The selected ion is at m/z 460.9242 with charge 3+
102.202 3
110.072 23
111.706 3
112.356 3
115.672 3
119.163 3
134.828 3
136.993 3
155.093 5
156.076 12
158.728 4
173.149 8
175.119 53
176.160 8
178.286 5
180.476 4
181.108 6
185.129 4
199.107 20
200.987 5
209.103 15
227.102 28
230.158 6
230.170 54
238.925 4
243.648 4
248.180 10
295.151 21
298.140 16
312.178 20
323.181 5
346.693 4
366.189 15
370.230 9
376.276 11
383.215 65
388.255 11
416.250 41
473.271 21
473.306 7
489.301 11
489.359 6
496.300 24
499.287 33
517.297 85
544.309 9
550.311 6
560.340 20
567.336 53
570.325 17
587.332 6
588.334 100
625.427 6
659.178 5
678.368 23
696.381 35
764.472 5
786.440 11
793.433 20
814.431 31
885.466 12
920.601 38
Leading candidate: (tmt)-WTAPEAIAHR
Posterior probability: 99%
Theoretical neutral mass: 1379.7513 Da
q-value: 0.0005
Species: Canis lupus
Order not fixed by the main ion series: none
Peak identities:
mz,ion
588.334,b3
517.297,b2
383.215,y3
230.170,whole tag
567.336,y5
175.119,y1
416.250,b1
696.381,y6
499.287,b2-H2O
814.431,b5
227.102,internal PE
496.300,y4
110.072,H immonium
678.368,y6-H2O
295.151,y2-NH3
560.340,a3
312.178,y2
199.107,internal PE-CO
793.433,y7
570.325,b3-H2O
298.140,internal APE
366.189,y3-NH3
209.103,internal AH
885.466,b6
489.301,a2
786.440,a5
388.255,a1
550.311,y5-NH3
181.108,internal AH-CO
185.129,internal AI

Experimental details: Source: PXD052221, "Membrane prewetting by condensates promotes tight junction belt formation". Species: Canis lupus familiaris. Experimental condition: strain: MDCK-II. Digestion: trypsin. MS/MS acquired on Orbitrap Fusion Lumos.